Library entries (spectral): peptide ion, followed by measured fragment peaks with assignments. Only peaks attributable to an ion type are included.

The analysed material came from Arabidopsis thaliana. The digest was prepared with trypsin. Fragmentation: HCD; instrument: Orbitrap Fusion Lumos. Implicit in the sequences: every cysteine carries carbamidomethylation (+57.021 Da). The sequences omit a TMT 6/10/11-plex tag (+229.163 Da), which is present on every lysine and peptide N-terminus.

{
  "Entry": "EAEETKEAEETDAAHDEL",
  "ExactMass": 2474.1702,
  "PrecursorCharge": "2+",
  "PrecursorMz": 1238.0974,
  "mz": [910.946,1108.528,513.232,946.466,110.071,1108.027,981.984,253.094,230.170,359.213,1229.591,1172.550,559.294,1050.513,1820.883,688.337,1275.680,802.910,738.388,382.137,209.104,1229.089,1475.766,1099.023,655.306,1604.803,430.251,901.940,1146.644,395.168,972.975,495.222,331.218,584.268],
  "h": [100,64,53,50,36,36,36,34,31,21,18,18,17,17,16,16,14,14,13,13,11,11,11,10,10,9,9,9,8,8,7,7,7,6],
  "assignment": ["b12(2+)","b16(2+) isotope","y4","b13(2+)","Imm-H","b16(2+)","b14(2+)","internal HD","cleaved tag","b1","precursor-NH3(2+)","b17(2+)","b3","b15(2+)","b12","b4","b7","b10(2+)","b9(2+)","internal HDE","internal AH","precursor-H2O(2+)","b9","b16-H2O(2+)","y6","b10","b2","b12-H2O(2+)","b6","internal DAAH","b14-H2O(2+)","y4-H2O","a1","y5"]
}
Confidence in the match: very strong

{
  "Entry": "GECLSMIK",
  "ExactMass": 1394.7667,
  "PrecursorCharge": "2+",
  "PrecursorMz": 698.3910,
  "mz": [230.170,376.275,689.880,689.385,907.420,489.359,1020.503,707.434,388.239,416.233],
  "h": [100,57,49,19,19,16,15,12,11,11],
  "assignment": ["cleaved tag","y1","precursor-NH3(2+)","precursor-H2O(2+)","b6","y2","b7","y4","a2","b2"]
}
Confidence in the match: very strong

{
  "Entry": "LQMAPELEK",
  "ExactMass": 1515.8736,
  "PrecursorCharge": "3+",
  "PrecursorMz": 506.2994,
  "mz": [602.354,471.314,673.391,376.276,618.403,227.103,844.498,230.171,343.255,899.486,747.446,199.108,422.753,574.359,645.395,729.435,315.260],
  "h": [100,97,82,66,63,46,44,40,38,29,28,24,20,20,17,15,14],
  "assignment": ["b3","b2","b4","y1","y3","internal PE","y5","cleaved tag","b1","b6","y4","internal PE-CO","y5(2+)","a3","a4","y4-H2O","a1"]
}
Confidence in the match: very strong

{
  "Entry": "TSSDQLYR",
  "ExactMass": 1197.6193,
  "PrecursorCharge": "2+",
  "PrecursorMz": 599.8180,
  "mz": [620.308,579.323,175.119,748.365,230.170,861.449,136.075,321.155,868.413,158.092,331.217,590.813],
  "h": [100,88,85,76,71,51,39,30,26,16,16,14],
  "assignment": ["b4","y4","y1","b5","cleaved tag","b6","Imm-Y","y2-NH3","y7","y1-NH3","b1","precursor-H2O(2+)"]
}
Confidence in the match: very strong